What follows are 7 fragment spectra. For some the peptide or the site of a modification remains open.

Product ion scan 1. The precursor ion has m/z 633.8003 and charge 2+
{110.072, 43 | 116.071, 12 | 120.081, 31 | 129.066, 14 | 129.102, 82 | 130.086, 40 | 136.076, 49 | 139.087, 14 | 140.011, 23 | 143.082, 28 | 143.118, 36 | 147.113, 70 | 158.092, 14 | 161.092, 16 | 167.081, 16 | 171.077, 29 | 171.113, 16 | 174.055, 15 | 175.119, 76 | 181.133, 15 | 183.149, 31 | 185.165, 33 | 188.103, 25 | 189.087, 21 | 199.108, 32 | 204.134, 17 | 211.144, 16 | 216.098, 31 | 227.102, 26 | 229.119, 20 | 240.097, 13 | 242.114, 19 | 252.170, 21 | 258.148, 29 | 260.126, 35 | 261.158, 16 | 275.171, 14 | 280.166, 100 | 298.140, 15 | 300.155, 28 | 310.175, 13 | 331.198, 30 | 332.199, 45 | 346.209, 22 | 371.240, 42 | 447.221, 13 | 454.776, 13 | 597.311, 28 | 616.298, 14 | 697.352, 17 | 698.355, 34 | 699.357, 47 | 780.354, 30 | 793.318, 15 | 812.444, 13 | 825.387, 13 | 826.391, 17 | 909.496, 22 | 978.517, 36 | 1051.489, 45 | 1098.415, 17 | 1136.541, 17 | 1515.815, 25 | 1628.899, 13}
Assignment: NTGTLFAN[Deamidated]DANK (leaning, 80%)
Fragment matches:
{110.072, 43 = ? | 116.071, 12 = ? | 120.081, 31 = immonium F | 129.066, 14 = ? | 129.102, 82 = y1-H2O | 130.086, 40 = y1-NH3 | 136.076, 49 = ? | 139.087, 14 = ? | 140.011, 23 = ? | 143.082, 28 = ? | 143.118, 36 = ? | 147.113, 70 = y1 | 158.092, 14 = ? | 161.092, 16 = ? | 167.081, 16 = ? | 171.077, 29 = ? | 171.113, 16 = ? | 174.055, 15 = ? | 175.119, 76 = ? | 181.133, 15 = ? | 183.149, 31 = ? | 185.165, 33 = ? | 188.103, 25 = a2 | 189.087, 21 = ? | 199.108, 32 = ? | 204.134, 17 = ? | 211.144, 16 = ? | 216.098, 31 = b2 | 227.102, 26 = ? | 229.119, 20 = ? | 240.097, 13 = ? | 242.114, 19 = internal TGT-H2O | 252.170, 21 = ? | 258.148, 29 = ? | 260.126, 35 = internal TGT | 261.158, 16 = y2 | 275.171, 14 = ? | 280.166, 100 = ? | 298.140, 15 = ? | 300.155, 28 = ? | 310.175, 13 = ? | 331.198, 30 = ? | 332.199, 45 = internal LFA | 346.209, 22 = ? | 371.240, 42 = ? | 447.221, 13 = y4 | 454.776, 13 = ? | 597.311, 28 = ? | 616.298, 14 = ? | 697.352, 17 = ? | 698.355, 34 = ? | 699.357, 47 = ? | 780.354, 30 = y7 | 793.318, 15 = ? | 812.444, 13 = ? | 825.387, 13 = ? | 826.391, 17 = ? | 909.496, 22 = ? | 978.517, 36 = ? | 1051.489, 45 = ? | 1098.415, 17 = ? | 1136.541, 17 = ? | 1515.815, 25 = ? | 1628.899, 13 = ?}

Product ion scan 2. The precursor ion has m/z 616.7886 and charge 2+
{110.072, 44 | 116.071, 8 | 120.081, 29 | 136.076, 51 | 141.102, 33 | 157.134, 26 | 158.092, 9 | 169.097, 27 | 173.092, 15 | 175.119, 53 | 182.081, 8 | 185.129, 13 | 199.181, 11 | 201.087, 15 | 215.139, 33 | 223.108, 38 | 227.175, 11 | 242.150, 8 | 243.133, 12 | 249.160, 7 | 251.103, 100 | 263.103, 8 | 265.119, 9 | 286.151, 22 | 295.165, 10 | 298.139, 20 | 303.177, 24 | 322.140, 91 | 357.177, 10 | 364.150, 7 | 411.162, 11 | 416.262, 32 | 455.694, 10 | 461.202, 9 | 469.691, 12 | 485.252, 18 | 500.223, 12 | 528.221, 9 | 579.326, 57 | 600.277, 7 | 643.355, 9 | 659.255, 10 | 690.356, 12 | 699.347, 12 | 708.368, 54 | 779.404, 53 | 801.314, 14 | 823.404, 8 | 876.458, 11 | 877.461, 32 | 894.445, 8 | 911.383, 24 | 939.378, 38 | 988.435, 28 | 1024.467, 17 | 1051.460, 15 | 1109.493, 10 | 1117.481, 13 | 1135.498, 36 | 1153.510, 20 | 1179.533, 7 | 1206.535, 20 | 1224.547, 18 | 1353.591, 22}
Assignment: IESSDVDYFR isolated at M+2 (fairly confident, 90%)
Formula: C54H79N13O20
Fragment matches:
{110.072, 44 = ? | 116.071, 8 = ? | 120.081, 29 = immonium F | 136.076, 51 = immonium Y | 141.102, 33 = ? | 157.134, 26 = ? | 158.092, 9 = y1-NH3 | 169.097, 27 = ? | 173.092, 15 = ? | 175.119, 53 = y1 | 182.081, 8 = ? | 185.129, 13 = ? | 199.181, 11 = ? | 201.087, 15 = ? | 215.139, 33 = a2 | 223.108, 38 = ? | 227.175, 11 = ? | 242.150, 8 = ? | 243.133, 12 = b2 | 249.160, 7 = ? | 251.103, 100 = ? | 263.103, 8 = ? | 265.119, 9 = ? | 286.151, 22 = ? | 295.165, 10 = ? | 298.139, 20 = ? | 303.177, 24 = ? | 322.140, 91 = ? | 357.177, 10 = ? | 364.150, 7 = ? | 411.162, 11 = ? | 416.262, 32 = ? | 455.694, 10 = ? | 461.202, 9 = ? | 469.691, 12 = ? | 485.252, 18 = y3 | 500.223, 12 = ? | 528.221, 9 = ? | 579.326, 57 = ? | 600.277, 7 = y4 | 643.355, 9 = ? | 659.255, 10 = ? | 690.356, 12 = ? | 699.347, 12 = y5 | 708.368, 54 = ? | 779.404, 53 = ? | 801.314, 14 = ? | 823.404, 8 = ? | 876.458, 11 = ? | 877.461, 32 = ? | 894.445, 8 = ? | 911.383, 24 = ? | 939.378, 38 = ? | 988.435, 28 = y8 | 1024.467, 17 = ? | 1051.460, 15 = ? | 1109.493, 10 = ? | 1117.481, 13 = y9 | 1135.498, 36 = ? | 1153.510, 20 = ? | 1179.533, 7 = ? | 1206.535, 20 = ? | 1224.547, 18 = ? | 1353.591, 22 = ?}

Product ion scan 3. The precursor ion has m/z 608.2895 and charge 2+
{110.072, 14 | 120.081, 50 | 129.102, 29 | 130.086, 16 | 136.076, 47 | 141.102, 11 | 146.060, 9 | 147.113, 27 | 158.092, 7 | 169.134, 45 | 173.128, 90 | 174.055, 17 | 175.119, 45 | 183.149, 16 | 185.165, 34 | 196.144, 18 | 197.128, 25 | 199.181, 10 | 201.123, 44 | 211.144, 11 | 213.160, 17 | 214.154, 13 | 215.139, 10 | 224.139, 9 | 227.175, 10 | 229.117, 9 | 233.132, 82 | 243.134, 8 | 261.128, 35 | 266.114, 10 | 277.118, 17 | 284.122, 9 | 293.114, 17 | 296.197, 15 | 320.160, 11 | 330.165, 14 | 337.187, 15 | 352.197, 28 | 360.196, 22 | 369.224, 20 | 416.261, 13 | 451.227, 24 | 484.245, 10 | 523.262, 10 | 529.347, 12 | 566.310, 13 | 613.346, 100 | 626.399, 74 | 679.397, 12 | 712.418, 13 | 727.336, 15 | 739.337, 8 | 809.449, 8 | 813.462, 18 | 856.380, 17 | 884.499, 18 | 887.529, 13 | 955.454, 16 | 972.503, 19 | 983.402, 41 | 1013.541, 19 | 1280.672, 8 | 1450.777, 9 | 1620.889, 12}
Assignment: M[Oxidation]LVEFENW[Trp->Kynurenin]K (fairly confident, 90%)
Formula: C55H82N12O17S
Fragment matches:
{110.072, 14 = ? | 120.081, 50 = immonium F | 129.102, 29 = y1-H2O | 130.086, 16 = y1-NH3 | 136.076, 47 = ? | 141.102, 11 = ? | 146.060, 9 = ? | 147.113, 27 = y1 | 158.092, 7 = ? | 169.134, 45 = ? | 173.128, 90 = ? | 174.055, 17 = ? | 175.119, 45 = ? | 183.149, 16 = ? | 185.165, 34 = ? | 196.144, 18 = ? | 197.128, 25 = b2-CH4SO | 199.181, 10 = ? | 201.123, 44 = ? | 211.144, 11 = ? | 213.160, 17 = ? | 214.154, 13 = ? | 215.139, 10 = ? | 224.139, 9 = ? | 227.175, 10 = ? | 229.117, 9 = ? | 233.132, 82 = a2 | 243.134, 8 = ? | 261.128, 35 = b2 | 266.114, 10 = ? | 277.118, 17 = ? | 284.122, 9 = ? | 293.114, 17 = ? | 296.197, 15 = b3-CH4SO | 320.160, 11 = y2-NH3 | 330.165, 14 = ? | 337.187, 15 = y2 | 352.197, 28 = ? | 360.196, 22 = b3 | 369.224, 20 = ? | 416.261, 13 = ? | 451.227, 24 = y3 | 484.245, 10 = ? | 523.262, 10 = ? | 529.347, 12 = ? | 566.310, 13 = ? | 613.346, 100 = ? | 626.399, 74 = ? | 679.397, 12 = ? | 712.418, 13 = ? | 727.336, 15 = y5 | 739.337, 8 = ? | 809.449, 8 = ? | 813.462, 18 = ? | 856.380, 17 = y6 | 884.499, 18 = ? | 887.529, 13 = ? | 955.454, 16 = y7 | 972.503, 19 = ? | 983.402, 41 = ? | 1013.541, 19 = ? | 1280.672, 8 = ? | 1450.777, 9 = ? | 1620.889, 12 = ?}

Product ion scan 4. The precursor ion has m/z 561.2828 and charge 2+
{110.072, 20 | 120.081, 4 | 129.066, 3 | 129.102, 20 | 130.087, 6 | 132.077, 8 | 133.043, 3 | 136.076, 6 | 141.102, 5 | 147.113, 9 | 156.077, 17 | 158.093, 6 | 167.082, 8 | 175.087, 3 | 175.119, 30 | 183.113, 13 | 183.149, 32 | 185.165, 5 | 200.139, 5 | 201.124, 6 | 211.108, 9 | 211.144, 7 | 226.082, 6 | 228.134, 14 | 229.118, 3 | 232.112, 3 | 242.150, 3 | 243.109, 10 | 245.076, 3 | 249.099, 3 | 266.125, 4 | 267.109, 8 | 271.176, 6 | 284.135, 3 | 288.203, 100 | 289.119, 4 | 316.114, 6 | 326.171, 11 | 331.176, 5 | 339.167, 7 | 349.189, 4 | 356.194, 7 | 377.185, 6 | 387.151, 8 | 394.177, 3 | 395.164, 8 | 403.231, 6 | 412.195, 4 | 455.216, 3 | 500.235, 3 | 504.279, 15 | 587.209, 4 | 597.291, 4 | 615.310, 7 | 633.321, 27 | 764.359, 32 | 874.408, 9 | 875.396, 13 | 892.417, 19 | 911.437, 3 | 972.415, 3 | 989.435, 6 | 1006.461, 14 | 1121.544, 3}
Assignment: INQMETDLR isolated at M+2 (confident, 99%)
Formula: C45H78N14O17S
Fragment matches:
{110.072, 20 = ? | 120.081, 4 = ? | 129.066, 3 = ? | 129.102, 20 = ? | 130.087, 6 = ? | 132.077, 8 = ? | 133.043, 3 = ? | 136.076, 6 = ? | 141.102, 5 = ? | 147.113, 9 = ? | 156.077, 17 = ? | 158.093, 6 = y1-NH3 | 167.082, 8 = ? | 175.087, 3 = ? | 175.119, 30 = y1 | 183.113, 13 = ? | 183.149, 32 = ? | 185.165, 5 = ? | 200.139, 5 = a2 | 201.124, 6 = internal DL-CO | 211.108, 9 = b2-NH3 | 211.144, 7 = ? | 226.082, 6 = ? | 228.134, 14 = b2 | 229.118, 3 = internal DL | 232.112, 3 = ? | 242.150, 3 = ? | 243.109, 10 = internal NQ | 245.076, 3 = ? | 249.099, 3 = ? | 266.125, 4 = ? | 267.109, 8 = ? | 271.176, 6 = y2-NH3 | 284.135, 3 = ? | 288.203, 100 = y2 | 289.119, 4 = ? | 316.114, 6 = ? | 326.171, 11 = ? | 331.176, 5 = ? | 339.167, 7 = b3-NH3 | 349.189, 4 = ? | 356.194, 7 = b3 | 377.185, 6 = ? | 387.151, 8 = ? | 394.177, 3 = ? | 395.164, 8 = ? | 403.231, 6 = y3 | 412.195, 4 = ? | 455.216, 3 = ? | 500.235, 3 = ? | 504.279, 15 = y4 | 587.209, 4 = ? | 597.291, 4 = ? | 615.310, 7 = y5-H2O | 633.321, 27 = y5 | 764.359, 32 = y6 | 874.408, 9 = y7-H2O | 875.396, 13 = y7-NH3 | 892.417, 19 = y7 | 911.437, 3 = ? | 972.415, 3 = ? | 989.435, 6 = y8-NH3 | 1006.461, 14 = y8 | 1121.544, 3 = ?}

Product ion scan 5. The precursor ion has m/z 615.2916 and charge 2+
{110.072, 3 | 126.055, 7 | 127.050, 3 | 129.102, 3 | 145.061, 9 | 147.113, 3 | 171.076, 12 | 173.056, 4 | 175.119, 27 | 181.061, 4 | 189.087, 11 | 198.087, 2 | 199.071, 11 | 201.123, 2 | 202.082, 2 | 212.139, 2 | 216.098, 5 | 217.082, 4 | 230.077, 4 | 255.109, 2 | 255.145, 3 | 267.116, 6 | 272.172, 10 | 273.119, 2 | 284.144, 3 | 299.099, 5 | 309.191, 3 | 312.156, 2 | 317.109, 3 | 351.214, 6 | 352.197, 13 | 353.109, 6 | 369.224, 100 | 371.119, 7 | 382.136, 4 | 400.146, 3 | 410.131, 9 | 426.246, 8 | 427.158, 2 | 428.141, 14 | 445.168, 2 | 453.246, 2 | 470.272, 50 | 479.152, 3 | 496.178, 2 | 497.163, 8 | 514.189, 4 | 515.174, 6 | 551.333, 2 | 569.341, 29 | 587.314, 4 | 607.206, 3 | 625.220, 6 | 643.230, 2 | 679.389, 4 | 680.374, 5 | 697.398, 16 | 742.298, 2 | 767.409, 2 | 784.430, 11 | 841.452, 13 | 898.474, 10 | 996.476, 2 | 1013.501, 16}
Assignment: ESN[Deamidated]GGSQVTPPR (confident, 99%)
Formula: C49H80N16O21
Fragment matches:
{110.072, 3 = ? | 126.055, 7 = ? | 127.050, 3 = internal GS-H2O | 129.102, 3 = ? | 145.061, 9 = internal GS | 147.113, 3 = ? | 171.076, 12 = ? | 173.056, 4 = internal N[Deamidated]G | 175.119, 27 = y1 | 181.061, 4 = ? | 189.087, 11 = a2 | 198.087, 2 = internal SQ-H2O | 199.071, 11 = b2-H2O | 201.123, 2 = internal VT | 202.082, 2 = internal GGS | 212.139, 2 = ? | 216.098, 5 = internal SQ | 217.082, 4 = b2 | 230.077, 4 = internal N[Deamidated]GG | 255.109, 2 = internal GSQ-H2O | 255.145, 3 = y2-NH3 | 267.116, 6 = ? | 272.172, 10 = y2 | 273.119, 2 = internal GSQ | 284.144, 3 = ? | 299.099, 5 = ? | 309.191, 3 = ? | 312.156, 2 = ? | 317.109, 3 = internal SN[Deamidated]GG | 351.214, 6 = y3-H2O | 352.197, 13 = y3-NH3 | 353.109, 6 = ? | 369.224, 100 = y3 | 371.119, 7 = b4-H2O | 382.136, 4 = ? | 400.146, 3 = ? | 410.131, 9 = ? | 426.246, 8 = ? | 427.158, 2 = ? | 428.141, 14 = b5-H2O | 445.168, 2 = ? | 453.246, 2 = y4-NH3 | 470.272, 50 = y4 | 479.152, 3 = ? | 496.178, 2 = ? | 497.163, 8 = ? | 514.189, 4 = ? | 515.174, 6 = b6-H2O | 551.333, 2 = y5-H2O | 569.341, 29 = y5 | 587.314, 4 = ? | 607.206, 3 = ? | 625.220, 6 = ? | 643.230, 2 = b7-H2O | 679.389, 4 = y6-H2O | 680.374, 5 = y6-NH3 | 697.398, 16 = y6 | 742.298, 2 = b8-H2O | 767.409, 2 = y7-NH3 | 784.430, 11 = y7 | 841.452, 13 = y8 | 898.474, 10 = y9 | 996.476, 2 = y10-NH3 | 1013.501, 16 = y10}

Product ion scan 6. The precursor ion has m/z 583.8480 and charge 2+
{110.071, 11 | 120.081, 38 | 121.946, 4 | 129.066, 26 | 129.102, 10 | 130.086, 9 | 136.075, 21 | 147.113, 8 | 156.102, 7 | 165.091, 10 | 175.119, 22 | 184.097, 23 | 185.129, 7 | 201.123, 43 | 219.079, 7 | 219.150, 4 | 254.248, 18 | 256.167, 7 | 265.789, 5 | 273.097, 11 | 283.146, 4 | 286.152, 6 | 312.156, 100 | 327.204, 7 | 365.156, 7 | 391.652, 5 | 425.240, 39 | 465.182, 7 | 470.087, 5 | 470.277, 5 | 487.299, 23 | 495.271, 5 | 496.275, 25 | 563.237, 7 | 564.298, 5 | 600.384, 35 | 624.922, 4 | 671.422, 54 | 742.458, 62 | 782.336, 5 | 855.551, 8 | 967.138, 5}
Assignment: DVPALLAAQLR (doubtful, 20%); DVPLALAAQLR (doubtful, 15%)
Two adjacent residues could be the other way round.
Fragment matches, taking the likeliest candidate:
{110.071, 11 = ? | 120.081, 38 = ? | 121.946, 4 = ? | 129.066, 26 = ? | 129.102, 10 = ? | 130.086, 9 = ? | 136.075, 21 = ? | 147.113, 8 = ? | 156.102, 7 = ? | 165.091, 10 = ? | 175.119, 22 = y1 | 184.097, 23 = ? | 185.129, 7 = ? | 201.123, 43 = ? | 219.079, 7 = ? | 219.150, 4 = ? | 254.248, 18 = ? | 256.167, 7 = internal LAA | 265.789, 5 = ? | 273.097, 11 = ? | 283.146, 4 = ? | 286.152, 6 = ? | 312.156, 100 = b3 | 327.204, 7 = ? | 365.156, 7 = ? | 391.652, 5 = ? | 425.240, 39 = ? | 465.182, 7 = ? | 470.087, 5 = ? | 470.277, 5 = y4-NH3 | 487.299, 23 = y4 | 495.271, 5 = ? | 496.275, 25 = b5 | 563.237, 7 = ? | 564.298, 5 = ? | 600.384, 35 = ? | 624.922, 4 = ? | 671.422, 54 = y6 | 742.458, 62 = ? | 782.336, 5 = ? | 855.551, 8 = y8 | 967.138, 5 = ?}

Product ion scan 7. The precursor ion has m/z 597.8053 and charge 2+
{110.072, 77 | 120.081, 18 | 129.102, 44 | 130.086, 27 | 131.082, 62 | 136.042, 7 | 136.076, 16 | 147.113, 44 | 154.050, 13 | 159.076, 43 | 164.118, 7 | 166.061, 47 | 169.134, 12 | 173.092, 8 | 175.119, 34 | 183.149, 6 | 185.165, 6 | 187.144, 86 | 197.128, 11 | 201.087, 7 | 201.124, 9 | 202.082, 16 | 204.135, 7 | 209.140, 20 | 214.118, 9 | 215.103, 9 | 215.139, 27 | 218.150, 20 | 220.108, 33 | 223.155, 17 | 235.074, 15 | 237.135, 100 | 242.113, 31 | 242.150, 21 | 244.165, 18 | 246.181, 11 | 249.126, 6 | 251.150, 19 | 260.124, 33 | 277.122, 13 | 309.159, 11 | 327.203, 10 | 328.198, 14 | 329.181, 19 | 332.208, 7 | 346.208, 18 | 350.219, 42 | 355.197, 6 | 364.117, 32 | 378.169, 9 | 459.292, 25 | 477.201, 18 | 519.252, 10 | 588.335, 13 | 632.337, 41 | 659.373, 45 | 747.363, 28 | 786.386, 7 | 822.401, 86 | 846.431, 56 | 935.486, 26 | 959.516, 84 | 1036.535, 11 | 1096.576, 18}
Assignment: SATLM[Dioxidation]AELQAK (fairly confident, 90%)
Formula: C49H87N13O19S
Fragment matches:
{110.072, 77 = ? | 120.081, 18 = ? | 129.102, 44 = y1-H2O | 130.086, 27 = y1-NH3 | 131.082, 62 = a2 | 136.042, 7 = ? | 136.076, 16 = ? | 147.113, 44 = y1 | 154.050, 13 = ? | 159.076, 43 = b2 | 164.118, 7 = ? | 166.061, 47 = ? | 169.134, 12 = ? | 173.092, 8 = ? | 175.119, 34 = ? | 183.149, 6 = ? | 185.165, 6 = ? | 187.144, 86 = ? | 197.128, 11 = ? | 201.087, 7 = ? | 201.124, 9 = y2-NH3 | 202.082, 16 = ? | 204.135, 7 = ? | 209.140, 20 = ? | 214.118, 9 = ? | 215.103, 9 = ? | 215.139, 27 = ? | 218.150, 20 = y2 | 220.108, 33 = ? | 223.155, 17 = ? | 235.074, 15 = ? | 237.135, 100 = ? | 242.113, 31 = b3-H2O | 242.150, 21 = ? | 244.165, 18 = ? | 246.181, 11 = ? | 249.126, 6 = ? | 251.150, 19 = ? | 260.124, 33 = b3 | 277.122, 13 = ? | 309.159, 11 = ? | 327.203, 10 = ? | 328.198, 14 = y3-H2O | 329.181, 19 = y3-NH3 | 332.208, 7 = ? | 346.208, 18 = y3 | 350.219, 42 = ? | 355.197, 6 = b4-H2O | 364.117, 32 = internal M[Dioxidation]AE | 378.169, 9 = internal TLM[Dioxidation] | 459.292, 25 = y4 | 477.201, 18 = internal LM[Dioxidation]AE | 519.252, 10 = ? | 588.335, 13 = y5 | 632.337, 41 = ? | 659.373, 45 = y6 | 747.363, 28 = ? | 786.386, 7 = ? | 822.401, 86 = y7 | 846.431, 56 = ? | 935.486, 26 = y8 | 959.516, 84 = ? | 1036.535, 11 = y9 | 1096.576, 18 = ?}

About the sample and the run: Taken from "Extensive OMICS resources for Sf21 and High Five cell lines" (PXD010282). The study covers Spodoptera frugiperda and Trichoplusia ni. Proteins were cut into peptides with trypsin. Processing: isotope clusters collapsed and converted to charge 1; other peaks left as measured.